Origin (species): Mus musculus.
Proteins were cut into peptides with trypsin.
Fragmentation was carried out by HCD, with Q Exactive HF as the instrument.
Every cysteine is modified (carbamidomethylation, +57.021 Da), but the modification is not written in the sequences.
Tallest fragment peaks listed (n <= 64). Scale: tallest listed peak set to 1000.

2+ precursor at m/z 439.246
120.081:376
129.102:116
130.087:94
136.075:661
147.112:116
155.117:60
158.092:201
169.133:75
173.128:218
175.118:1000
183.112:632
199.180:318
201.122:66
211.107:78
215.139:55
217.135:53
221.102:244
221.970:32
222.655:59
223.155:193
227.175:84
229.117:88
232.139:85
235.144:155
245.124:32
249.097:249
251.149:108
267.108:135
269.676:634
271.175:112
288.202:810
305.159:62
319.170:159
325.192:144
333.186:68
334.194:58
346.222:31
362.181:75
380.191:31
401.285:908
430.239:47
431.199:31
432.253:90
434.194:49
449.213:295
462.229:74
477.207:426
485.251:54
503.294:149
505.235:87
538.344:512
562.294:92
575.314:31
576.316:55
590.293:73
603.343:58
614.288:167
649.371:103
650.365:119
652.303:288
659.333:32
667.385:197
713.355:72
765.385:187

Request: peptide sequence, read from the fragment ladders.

Neutral mass 876.477 Da (precursor m/z 439.246, 2+).

From a start of water plus a proton (19.018), the y ions read from the C-terminal end:
y1 175.118: +156.100 = R
y2 288.202: +113.084 = L/I
y3 401.285: +113.083 = L/I
y4 538.344: +137.059 = H
y5 667.385: +129.041 = E
Final y -> MH+: 210.10 = a gap (residues unknown)

b ions: N-terminus first, starting mass one proton (1.007):
b? 211.107: +210.100 = a gap (residues unknown)
b? 477.207: +266.100 = a gap consistent with E + H
b? 590.293: +113.086 = L/I
MH+ less water exceeds the last b ion by 269.18, corresponding to a gap consistent with L/I + R

Sequence with mass gaps: <gap 210.100>EHLLR. Leu and Ile weigh the same, so both are written L.

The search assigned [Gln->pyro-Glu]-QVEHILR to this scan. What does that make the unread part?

[Gln->pyro-Glu]-QV accounts for the 210.100 gap (calc. 210.100).
Its calculated mass is 876.482 Da, and the precursor gives 876.477.

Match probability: 99%
Ions assigned:
y1: 175.12
y2: 288.20
y3: 401.29
y4: 538.34
y4 2+: 269.68
y5: 667.39
y5 2+: 334.19
b2: 211.11
b4: 477.21
b5: 590.29
y1-NH3: 158.09
y2-NH3: 271.18
y5-H2O: 649.37
y5-NH3: 650.37
y5-H2O 2+: 325.19
a2: 183.11
a4: 449.21
a5: 562.29
prec-H2O 2+: 430.24
int. VE-CO: 201.12
int. HI-CO: 223.16
int. VE: 229.12
int. EH-H2O: 249.10
int. HI: 251.15
int. EH: 267.11
int. EHI-H2O: 362.18
int. EHI: 380.19
Probable second peptide in the scan: LIFADGSR, charge 2, m/z 439.74; its peaks: b2 227.18, y3 319.17, y5 505.24, y6 652.30, y7 765.39